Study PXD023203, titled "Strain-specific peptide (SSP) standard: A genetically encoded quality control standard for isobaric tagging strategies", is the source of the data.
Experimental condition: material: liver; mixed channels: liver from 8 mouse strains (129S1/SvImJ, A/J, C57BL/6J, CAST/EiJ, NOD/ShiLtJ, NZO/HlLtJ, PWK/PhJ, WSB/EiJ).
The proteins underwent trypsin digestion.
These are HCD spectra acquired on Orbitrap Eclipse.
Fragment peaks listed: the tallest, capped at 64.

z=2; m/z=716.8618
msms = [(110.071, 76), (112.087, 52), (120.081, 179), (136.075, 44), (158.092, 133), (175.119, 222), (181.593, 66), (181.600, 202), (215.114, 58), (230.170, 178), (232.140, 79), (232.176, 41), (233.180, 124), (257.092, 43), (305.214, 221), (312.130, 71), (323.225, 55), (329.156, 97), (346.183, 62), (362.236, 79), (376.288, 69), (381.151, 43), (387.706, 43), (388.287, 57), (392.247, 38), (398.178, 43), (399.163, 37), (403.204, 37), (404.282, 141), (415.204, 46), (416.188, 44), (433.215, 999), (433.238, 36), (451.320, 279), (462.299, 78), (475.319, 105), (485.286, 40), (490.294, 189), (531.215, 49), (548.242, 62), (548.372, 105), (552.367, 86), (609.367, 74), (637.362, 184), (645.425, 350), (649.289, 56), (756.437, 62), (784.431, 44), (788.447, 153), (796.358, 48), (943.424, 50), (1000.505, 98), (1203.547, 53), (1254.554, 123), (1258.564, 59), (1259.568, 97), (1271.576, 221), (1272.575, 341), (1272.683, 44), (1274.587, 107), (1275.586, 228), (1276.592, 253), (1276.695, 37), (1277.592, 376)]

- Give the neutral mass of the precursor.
  A neutral mass of 1431.709 Da follows from (m/z − 1.00728) × 2.

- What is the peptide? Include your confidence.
  [TMTpro]-GQFFTDSNGR
Estimated probability: 0.99

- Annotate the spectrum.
  y(1) (175.12), y(2) (232.14), y(3) (346.18), y(4) (433.22), y(5) (548.24), y(6) (649.29), y(7) (796.36), y(8) (943.42), b(1) (362.24), b(2) (490.29), b(3) (637.36), b(4) (784.43), b(6) (1000.51), y(1)-17 (158.09), y(2)-17 (215.11), y(3)-17 (329.16), y(4)-18 (415.20), y(4)-17 (416.19), y(5)-17 (531.22), a(2) (462.30), a(3) (609.37), a(4) (756.44), imm R-17 (112.09), imm F (120.08), cleaved tag (305.21)

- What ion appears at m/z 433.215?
  The signal at m/z 433.215 corresponds to y(4), namely the last 4 residues (SNGR), charge 1+.

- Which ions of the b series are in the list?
  b1, b2, b3, b4 and b6.